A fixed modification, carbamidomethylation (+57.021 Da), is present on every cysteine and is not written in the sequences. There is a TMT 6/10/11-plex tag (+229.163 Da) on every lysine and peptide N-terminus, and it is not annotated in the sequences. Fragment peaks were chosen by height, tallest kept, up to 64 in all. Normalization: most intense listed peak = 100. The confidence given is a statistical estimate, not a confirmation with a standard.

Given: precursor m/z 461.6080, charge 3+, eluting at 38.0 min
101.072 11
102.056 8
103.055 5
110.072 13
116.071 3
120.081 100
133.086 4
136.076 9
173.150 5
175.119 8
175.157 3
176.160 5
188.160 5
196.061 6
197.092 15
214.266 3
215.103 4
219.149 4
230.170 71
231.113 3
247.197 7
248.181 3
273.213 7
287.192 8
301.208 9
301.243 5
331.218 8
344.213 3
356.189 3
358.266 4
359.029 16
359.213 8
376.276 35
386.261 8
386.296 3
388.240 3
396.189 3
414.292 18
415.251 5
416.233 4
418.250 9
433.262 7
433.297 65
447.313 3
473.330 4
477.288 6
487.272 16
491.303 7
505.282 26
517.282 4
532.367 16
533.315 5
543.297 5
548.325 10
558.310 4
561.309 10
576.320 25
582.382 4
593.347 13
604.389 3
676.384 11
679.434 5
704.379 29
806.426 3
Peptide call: TSSAQFVGK (prob. 99%)
Formula: C56[13C]8H105N13[15N]2O18
Calculated monoisotopic mass: 1381.7971 Da
Backbone bonds with an ion: 8 of 8
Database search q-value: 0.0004
Protein match: Obscurin (Obscn, A2AAJ9)
Protein positions: 3703-3711
Precursor neutral mass: 1381.802 Da
Fragment matches:
ion	m/z
imm. F	120.08
tag ion	230.17
y2	433.30
y1	376.28
b5	704.38
b3	505.28
b4	576.32
y3	532.37
b3-H2O	487.27
imm. Q	101.07
a5	676.38
a4	548.33
b2	418.25
b1	331.22
a3	477.29
y4	679.43
y1-H2O	358.27
b4-H2O	558.31

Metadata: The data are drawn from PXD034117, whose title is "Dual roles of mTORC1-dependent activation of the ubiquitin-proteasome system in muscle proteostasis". Species: Mus musculus. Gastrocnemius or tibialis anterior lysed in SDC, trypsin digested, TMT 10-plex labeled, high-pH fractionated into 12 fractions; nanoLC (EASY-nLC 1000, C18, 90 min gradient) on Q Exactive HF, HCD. Digestion protease: trypsin. Note that the instrument was Q Exactive HF.